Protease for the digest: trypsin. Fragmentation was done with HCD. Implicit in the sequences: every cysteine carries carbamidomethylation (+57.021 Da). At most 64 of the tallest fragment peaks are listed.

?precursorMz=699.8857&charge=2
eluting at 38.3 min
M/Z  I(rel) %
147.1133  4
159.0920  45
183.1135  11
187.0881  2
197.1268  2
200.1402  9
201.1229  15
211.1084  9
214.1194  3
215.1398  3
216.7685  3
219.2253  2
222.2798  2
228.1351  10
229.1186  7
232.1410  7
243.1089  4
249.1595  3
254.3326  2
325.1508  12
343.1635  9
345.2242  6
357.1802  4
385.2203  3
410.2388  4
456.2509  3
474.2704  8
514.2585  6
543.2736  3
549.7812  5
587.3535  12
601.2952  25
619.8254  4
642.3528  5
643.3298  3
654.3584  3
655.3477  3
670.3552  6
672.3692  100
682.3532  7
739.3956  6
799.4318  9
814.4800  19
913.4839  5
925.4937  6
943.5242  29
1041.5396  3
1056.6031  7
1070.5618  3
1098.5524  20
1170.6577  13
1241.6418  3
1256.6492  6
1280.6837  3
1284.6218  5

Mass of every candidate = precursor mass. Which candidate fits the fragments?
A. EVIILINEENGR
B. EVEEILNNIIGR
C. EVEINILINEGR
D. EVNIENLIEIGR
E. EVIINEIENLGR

Answer D: EVNIENLIEIGR. Matched b and y ion counts: 3 for A, 4 for B, 4 for C, 12 for D and 4 for E.

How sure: 99%
What each peak is:
232.14 → y2
345.22 → y3
474.27 → y4
587.35 → y5
814.48 → y7
943.52 → y8
1056.60 → y9
1170.66 → y10
229.12 → b2
343.16 → b3
456.25 → b4
925.49 → b8
211.11 → b2-H2O
325.15 → b3-H2O
201.12 → a2
357.18 → internal NIE